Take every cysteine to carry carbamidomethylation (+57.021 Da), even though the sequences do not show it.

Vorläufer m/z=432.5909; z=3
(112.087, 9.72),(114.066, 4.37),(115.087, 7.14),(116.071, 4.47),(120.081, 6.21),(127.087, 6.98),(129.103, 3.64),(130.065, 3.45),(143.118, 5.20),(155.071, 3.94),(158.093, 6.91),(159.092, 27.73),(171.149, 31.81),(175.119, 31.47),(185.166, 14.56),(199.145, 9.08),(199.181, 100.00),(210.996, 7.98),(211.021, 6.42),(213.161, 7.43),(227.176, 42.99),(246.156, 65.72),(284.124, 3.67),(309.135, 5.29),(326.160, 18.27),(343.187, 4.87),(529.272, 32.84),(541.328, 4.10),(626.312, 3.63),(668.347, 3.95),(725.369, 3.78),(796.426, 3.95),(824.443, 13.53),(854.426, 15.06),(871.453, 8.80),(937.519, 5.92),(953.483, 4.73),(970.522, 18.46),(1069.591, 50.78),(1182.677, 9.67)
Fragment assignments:
175.119 → y1 +R
246.156 → y2 +A
529.272 → y5 +PGE
343.187 → y6 2+ +R
871.453 → y7 +W
970.522 → y8 +V
1069.591 → y9 +V
1182.677 → y10 +L
227.176 → b2 +LL
158.093 → y1-NH3
668.347 → y6-NH3
854.426 → y7-NH3
199.181 → a2
171.149 → int. VV-CO
185.166 → int. LV-CO
199.145 → int. VV
213.161 → int. LV
284.124 → int. PGE
541.328 → int. VVWR
112.087 → immonium R-NH3
159.092 → immonium W
Rank 1: LLVVWRPGEAR (confidence 99%)
Modified residues: none
Molecular formula: C60H98N18O14
Monoisotopic mass: 1294.7510 Da
Bonds covered: 8 of 10
From protein: Predicted RNA-binding protein containing KH domain (H16_A2449, Q0K8Y3)
Taxon: Cupriavidus necator
Neutral mass: 1294.751 Da

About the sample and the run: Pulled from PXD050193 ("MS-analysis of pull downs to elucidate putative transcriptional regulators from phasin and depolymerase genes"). Taxon: Cupriavidus necator H16. Experimental condition: strain: Re2058/pCB113 (derived from H16); material: promoter pull-down eluate from crude protein extract; medium: mineral salts medium with canola oil and urea; treatment: promoter DNA pull-down. Cleaved with trypsin. Mass spectrometer used: Q Exactive HF. Fragment m/z values are singly charged equivalents where a charge could be assigned, and as recorded otherwise.